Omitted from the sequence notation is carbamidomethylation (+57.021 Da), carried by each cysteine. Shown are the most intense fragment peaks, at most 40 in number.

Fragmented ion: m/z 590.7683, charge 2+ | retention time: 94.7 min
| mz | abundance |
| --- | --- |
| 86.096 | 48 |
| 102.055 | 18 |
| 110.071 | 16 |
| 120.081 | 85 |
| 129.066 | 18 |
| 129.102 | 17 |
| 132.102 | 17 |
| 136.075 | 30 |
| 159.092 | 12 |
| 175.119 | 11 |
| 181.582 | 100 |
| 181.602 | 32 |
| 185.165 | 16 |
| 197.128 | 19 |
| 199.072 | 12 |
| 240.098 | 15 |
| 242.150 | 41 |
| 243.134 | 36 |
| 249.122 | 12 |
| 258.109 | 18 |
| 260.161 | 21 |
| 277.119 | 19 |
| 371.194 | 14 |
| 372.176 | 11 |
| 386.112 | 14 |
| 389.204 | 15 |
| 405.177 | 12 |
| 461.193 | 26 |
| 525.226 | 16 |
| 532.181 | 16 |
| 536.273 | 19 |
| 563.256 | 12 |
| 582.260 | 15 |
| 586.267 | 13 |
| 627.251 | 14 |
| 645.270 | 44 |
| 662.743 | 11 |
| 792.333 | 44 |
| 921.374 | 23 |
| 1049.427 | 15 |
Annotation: y1 at 132.10, y2 at 260.16, y3 at 389.20, y4 at 536.27, b4 at 532.18, b5 at 645.27, b6 at 792.33, b7 at 921.37, b8 at 1049.43, y2-H2O at 242.15, y2-NH3 at 243.13, y3-H2O at 371.19, y3-NH3 at 372.18, b3-NH3 at 386.11, b5-H2O at 627.25, p-NH3(2+) at 582.26, int. EQ-H2O at 240.10, int. FE-CO at 249.12, int. EQ at 258.11, int. FE at 277.12, int. FEQ at 405.18, immonium L/I at 86.10, immonium E at 102.06, immonium F at 120.08
Sequence: QNCELFEQL, probability 0.99
PTMs: only the fixed ones
Elemental formula: C50H77N13O18S
Theoretical neutral mass: 1179.5230 Da
Precursor error: -0.8 ppm
Explained intensity: 62%
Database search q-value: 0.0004
Protein: Albumin (ALB, P02768)
Organism: Homo sapiens
Neutral mass: 1179.522 Da

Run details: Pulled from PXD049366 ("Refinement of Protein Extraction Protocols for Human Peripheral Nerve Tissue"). Taxon: Homo sapiens. Sample details: material: sural nerve tissue, fresh frozen; extract: RIPA buffer, Bullet Blender. The protease used was trypsin. Note that the data were acquired on Orbitrap Eclipse with HCD fragmentation.